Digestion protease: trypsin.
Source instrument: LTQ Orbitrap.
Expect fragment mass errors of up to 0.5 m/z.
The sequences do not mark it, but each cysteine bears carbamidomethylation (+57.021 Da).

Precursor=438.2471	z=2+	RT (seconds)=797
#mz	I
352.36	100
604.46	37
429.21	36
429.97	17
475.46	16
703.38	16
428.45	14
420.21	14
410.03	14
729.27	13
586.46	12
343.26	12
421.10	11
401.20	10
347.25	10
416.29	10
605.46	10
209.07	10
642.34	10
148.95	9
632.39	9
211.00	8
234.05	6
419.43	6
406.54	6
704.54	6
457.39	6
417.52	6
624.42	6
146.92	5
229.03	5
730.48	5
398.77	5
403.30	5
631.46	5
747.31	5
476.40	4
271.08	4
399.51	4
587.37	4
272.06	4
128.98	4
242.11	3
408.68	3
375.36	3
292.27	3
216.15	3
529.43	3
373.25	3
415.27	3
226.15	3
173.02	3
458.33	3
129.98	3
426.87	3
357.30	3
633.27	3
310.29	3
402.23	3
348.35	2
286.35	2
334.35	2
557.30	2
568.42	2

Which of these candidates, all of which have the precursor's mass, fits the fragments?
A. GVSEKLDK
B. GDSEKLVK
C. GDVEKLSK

Answer: C

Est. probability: 99%
Ion assignments: 352.36 = y(6)^2, 604.46 = y(5), 429.21 = p-H2O^2, 475.46 = y(4), 703.38 = y(6), 410.03 = y(7)^2, 729.27 = b(7), 586.46 = y(5)-H2O, 401.20 = b(4), 347.25 = y(3), 605.46 = y(5) 13C, 642.34 = b(6), 234.05 = y(2), 704.54 = y(6) 13C, 457.39 = y(4)-H2O, 624.42 = b(6)-H2O, 476.40 = y(4) 13C, 216.15 = y(2)-H2O, 173.02 = b(2), 402.23 = b(4) 13C